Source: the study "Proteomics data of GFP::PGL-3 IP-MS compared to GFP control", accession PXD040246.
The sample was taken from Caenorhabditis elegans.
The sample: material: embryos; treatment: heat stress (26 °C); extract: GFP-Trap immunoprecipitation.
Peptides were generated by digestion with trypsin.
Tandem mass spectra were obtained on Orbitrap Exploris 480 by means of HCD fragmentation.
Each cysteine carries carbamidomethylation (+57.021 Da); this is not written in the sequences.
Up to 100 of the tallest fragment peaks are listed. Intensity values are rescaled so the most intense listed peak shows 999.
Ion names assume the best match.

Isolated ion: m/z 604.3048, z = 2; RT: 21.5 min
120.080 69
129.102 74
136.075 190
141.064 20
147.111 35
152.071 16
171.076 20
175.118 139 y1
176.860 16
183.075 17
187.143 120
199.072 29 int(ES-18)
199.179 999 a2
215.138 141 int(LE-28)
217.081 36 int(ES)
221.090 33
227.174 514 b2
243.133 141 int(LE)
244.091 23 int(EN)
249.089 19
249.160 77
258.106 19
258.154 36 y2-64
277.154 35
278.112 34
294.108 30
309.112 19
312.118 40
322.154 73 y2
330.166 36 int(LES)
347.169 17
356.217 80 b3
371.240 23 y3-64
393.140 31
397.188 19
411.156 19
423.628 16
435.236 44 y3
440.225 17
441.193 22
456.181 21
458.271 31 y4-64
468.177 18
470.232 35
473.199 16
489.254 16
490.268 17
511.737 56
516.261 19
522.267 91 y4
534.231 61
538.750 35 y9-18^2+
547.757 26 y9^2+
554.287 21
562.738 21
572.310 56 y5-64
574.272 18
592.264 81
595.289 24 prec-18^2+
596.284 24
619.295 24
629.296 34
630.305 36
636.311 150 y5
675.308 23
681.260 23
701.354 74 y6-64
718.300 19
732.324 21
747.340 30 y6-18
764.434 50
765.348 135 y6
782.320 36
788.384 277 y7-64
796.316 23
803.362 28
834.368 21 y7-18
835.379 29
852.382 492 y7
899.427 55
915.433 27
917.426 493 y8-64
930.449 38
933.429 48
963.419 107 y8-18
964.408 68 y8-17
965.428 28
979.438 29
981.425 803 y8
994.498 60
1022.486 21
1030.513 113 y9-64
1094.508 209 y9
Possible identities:
- ILESENSLM(ox)R (confidence 99%)
Molecular formula: C49H86N14O19S
Mass error: +3.0 ppm
Share of listed intensity explained: 73%
Backbone bonds with an ion: 9 of 9
Protein: Translation initiation factor eIF2B subunit epsilon (eif-2bepsilon, Q18994)
Position in protein: 500-509
Protein's organism: Caenorhabditis elegans